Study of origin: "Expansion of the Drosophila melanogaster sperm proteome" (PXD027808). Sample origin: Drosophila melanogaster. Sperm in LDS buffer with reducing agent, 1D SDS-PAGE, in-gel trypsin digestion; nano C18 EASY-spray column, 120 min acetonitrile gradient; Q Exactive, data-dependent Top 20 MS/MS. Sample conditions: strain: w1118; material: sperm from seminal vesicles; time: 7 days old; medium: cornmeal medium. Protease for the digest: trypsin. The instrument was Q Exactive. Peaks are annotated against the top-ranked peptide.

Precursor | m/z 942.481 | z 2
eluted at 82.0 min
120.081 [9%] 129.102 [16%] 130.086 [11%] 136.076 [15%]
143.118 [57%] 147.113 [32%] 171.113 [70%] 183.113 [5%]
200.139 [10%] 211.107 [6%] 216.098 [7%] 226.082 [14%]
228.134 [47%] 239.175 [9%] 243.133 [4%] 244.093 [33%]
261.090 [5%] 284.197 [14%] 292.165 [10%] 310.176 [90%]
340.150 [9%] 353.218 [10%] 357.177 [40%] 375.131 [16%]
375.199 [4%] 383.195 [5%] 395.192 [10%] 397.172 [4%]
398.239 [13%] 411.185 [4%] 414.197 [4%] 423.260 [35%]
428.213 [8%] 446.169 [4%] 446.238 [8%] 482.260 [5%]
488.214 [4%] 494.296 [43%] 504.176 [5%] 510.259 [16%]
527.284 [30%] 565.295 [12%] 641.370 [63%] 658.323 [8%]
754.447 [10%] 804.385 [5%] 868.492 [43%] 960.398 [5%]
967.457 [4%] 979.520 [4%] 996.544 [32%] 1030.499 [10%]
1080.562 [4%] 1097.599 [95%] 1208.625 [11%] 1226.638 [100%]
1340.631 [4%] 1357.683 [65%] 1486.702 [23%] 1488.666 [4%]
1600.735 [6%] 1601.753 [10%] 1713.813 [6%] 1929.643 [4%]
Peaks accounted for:
147.11,y1
310.18,y2
423.26,y3
494.30,y4
641.37,y5
754.45,y6
868.49,y7
996.54,y8
1097.60,y9
1226.64,y10
1357.68,y11
171.11,b2
284.20,b3
398.24,b4
527.28,b5
658.32,b6
129.10,y1-H2O
130.09,y1-NH3
292.17,y2-H2O
979.52,y8-NH3
1080.56,y9-NH3
1208.63,y10-H2O
510.26,b5-NH3
143.12,a2
200.14,LN-CO internal
216.10,NE-CO internal
226.08,NE-H2O internal
228.13,LN internal
244.09,NE internal
261.09,EM internal
357.18,LNE internal
375.13,NEM internal
446.24,NIFA internal
488.21,LNEM internal
504.18,NEME internal
120.08,imm F
136.08,imm Y
Match: AVLNEMETQNIFAIYK - very strong, 99%
Modified residues: none; Chemical formula: C85H134N20O26S; Calculated monoisotopic mass: 1882.9499 Da; Intensity explained: 85%; Bond coverage: 14 of 15; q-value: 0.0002